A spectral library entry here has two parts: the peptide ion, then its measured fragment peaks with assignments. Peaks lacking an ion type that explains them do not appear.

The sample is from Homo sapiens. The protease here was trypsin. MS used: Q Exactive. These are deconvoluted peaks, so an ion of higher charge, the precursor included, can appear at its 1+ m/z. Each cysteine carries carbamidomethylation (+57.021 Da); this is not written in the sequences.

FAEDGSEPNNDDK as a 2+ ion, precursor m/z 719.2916
120.082	999	F immonium
129.103	228	y1-H2O
130.087	117	y1-NH3
145.061	41	internal GS
147.114	184	y1
173.094	75	internal AE-CO
191.119	493	a2
199.073	93	internal SE-H2O
199.110	47	internal EP-CO
201.088	54	internal AE
212.105	69	internal PN
217.084	55	internal SE
219.115	288	b2
227.104	44	internal EP
256.094	36	internal GSE-H2O
262.143	83	y2
274.106	24	internal GSE
316.115	22	internal AED
326.146	34	internal PNN
348.156	24	b3
377.171	49	y3
441.176	117	internal PNND
474.190	61	y4-NH3
491.214	78	y4
556.203	141	internal PNNDD
605.257	77	y5
684.304	49	y6-H2O
685.279	133	y6-NH3
702.310	703	y6
813.345	59	y7-H2O
958.390	22	y9-NH3
975.412	88	y9
1090.432	70	y10
Confidence: 0.99

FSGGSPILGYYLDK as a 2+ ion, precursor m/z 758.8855
120.082	999	F immonium
129.103	771	y1-H2O
130.087	125	y1-NH3
136.077	607	Y immonium
147.114	237	y1
202.084	129	internal SGG
207.114	302	a2
235.109	146	b2
262.142	103	y2
375.229	96	y3
384.159	72	internal GYY
538.294	169	y4
741.385	197	b8-H2O
871.460	226	y7
1081.604	252	y9
Confidence: 0.99

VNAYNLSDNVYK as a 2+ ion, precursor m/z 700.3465
129.103	371	y1-H2O
130.087	157	y1-NH3
136.077	605	Y immonium
147.114	318	y1
158.093	165	internal NA-CO
183.114	53	internal LS-H2O
186.089	148	internal NA
186.125	135	a2
197.094	192	b2-NH3
200.141	351	internal NL-CO
201.125	68	internal LS
214.120	999	b2
228.136	437	internal NL
230.079	53	internal DN
268.131	57	b3-NH3
278.116	94	internal YN
285.158	383	b3
310.178	374	y2
317.112	158	internal SDN
329.147	63	internal DNV
349.153	147	internal NAY
409.249	60	y3
416.180	119	internal SDNV
430.199	95	internal NLSD
523.291	167	y4
638.317	111	y5
725.351	367	y6
838.437	231	y7
935.459	84	y8-NH3
952.479	332	y8
1115.548	108	y9
1186.583	137	y10
Confidence: 0.99